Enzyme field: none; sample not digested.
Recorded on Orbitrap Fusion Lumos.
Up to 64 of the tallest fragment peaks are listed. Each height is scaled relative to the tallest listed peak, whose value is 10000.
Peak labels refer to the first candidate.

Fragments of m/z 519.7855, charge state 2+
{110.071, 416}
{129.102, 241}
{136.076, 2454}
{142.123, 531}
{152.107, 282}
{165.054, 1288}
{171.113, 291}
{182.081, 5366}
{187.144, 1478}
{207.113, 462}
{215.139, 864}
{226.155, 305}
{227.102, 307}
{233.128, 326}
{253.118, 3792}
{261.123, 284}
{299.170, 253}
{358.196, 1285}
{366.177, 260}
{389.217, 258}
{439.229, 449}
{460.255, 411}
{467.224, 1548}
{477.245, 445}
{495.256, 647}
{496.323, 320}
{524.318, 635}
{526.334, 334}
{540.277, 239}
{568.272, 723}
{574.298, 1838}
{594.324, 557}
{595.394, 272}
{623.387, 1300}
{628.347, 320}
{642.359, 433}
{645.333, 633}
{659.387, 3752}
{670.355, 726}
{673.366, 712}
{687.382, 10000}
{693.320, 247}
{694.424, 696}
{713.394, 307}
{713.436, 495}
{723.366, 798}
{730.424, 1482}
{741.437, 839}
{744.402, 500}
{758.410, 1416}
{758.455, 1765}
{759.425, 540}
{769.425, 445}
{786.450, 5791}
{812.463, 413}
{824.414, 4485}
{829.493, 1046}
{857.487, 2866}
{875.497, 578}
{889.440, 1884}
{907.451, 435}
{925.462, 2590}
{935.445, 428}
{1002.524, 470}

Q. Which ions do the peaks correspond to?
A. 182.081 (y1 +Y); 253.118 (y2 +A); 875.497 (y8); 261.123 (b2 +YP); 389.217 (b3 +K); 460.255 (b4 +A); 574.298 (b5 +N); 687.382 (b6 +I); 786.450 (b7 +V); 857.487 (b8 +A); 670.355 (b6-17); 769.425 (b7-17); 233.128 (a2); 659.387 (a6); 758.455 (a7); 829.493 (a8); 171.113 (int(VA)); 226.155 (int(PK)); 299.170 (int(ANI)); 524.318 (int(PKANI)); 623.387 (int(PKANIV)); 136.076 (imm(Y))

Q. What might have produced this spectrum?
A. YPKANIVAY [0.99]

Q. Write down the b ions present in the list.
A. b2, b3, b4, b5, b6, b7 and b8.

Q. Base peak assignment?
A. The peak at m/z 687.382 is b6: the first 6 residues (YPKANI), charge 1+.

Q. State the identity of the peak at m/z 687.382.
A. Identity of m/z 687.382: b6 - the first 6 residues (YPKANI), charge 1+.